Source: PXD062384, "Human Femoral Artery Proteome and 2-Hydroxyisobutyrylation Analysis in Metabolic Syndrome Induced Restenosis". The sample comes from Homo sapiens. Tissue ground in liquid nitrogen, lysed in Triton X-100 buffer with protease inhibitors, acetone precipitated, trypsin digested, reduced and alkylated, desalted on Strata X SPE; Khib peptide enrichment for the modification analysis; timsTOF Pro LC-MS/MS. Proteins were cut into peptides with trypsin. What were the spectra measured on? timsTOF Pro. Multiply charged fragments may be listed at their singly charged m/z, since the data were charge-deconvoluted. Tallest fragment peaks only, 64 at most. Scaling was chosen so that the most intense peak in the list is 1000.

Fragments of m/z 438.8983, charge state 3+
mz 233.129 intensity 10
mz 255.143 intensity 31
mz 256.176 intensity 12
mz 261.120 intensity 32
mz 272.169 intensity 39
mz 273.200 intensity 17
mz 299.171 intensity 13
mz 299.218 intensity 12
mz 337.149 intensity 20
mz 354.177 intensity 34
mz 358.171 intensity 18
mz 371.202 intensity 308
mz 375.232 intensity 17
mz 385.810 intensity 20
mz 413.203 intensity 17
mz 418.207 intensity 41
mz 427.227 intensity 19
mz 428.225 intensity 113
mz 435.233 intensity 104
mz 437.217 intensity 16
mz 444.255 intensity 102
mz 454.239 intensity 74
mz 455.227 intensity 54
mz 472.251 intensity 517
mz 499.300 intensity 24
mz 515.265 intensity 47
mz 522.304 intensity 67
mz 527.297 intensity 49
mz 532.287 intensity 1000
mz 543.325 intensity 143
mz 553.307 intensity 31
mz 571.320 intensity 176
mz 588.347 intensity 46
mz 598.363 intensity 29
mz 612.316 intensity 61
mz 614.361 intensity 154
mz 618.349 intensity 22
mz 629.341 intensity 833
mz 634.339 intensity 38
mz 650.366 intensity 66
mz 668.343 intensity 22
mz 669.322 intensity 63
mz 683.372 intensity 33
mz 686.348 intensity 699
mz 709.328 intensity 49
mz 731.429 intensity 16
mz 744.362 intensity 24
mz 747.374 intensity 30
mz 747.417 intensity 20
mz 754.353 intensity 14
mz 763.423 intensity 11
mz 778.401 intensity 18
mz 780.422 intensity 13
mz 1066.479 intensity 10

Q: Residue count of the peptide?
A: It contains 11 residues.

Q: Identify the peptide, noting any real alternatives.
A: RVDTVDPPYPR
Conf.: 0.99

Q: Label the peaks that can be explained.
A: 272.169 = y2 | 435.233 = y3 | 532.287 = y4 | 629.341 = y5 | 744.362 = y6 | 256.176 = b2 | 371.202 = b3 | 472.251 = b4 | 571.320 = b5 | 686.348 = b6 | 255.143 = y2-NH3 | 418.207 = y3-NH3 | 515.265 = y4-NH3 | 612.316 = y5-NH3 | 354.177 = b3-NH3 | 454.239 = b4-H2O | 455.227 = b4-NH3 | 553.307 = b5-H2O | 668.343 = b6-H2O | 669.322 = b6-NH3 | 444.255 = a4 | 543.325 = a5 | 413.203 = TVDP internal

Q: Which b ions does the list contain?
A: b2, b3, b4, b5 and b6.

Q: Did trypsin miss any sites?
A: Cleavage did not occur after R1; the total is 1.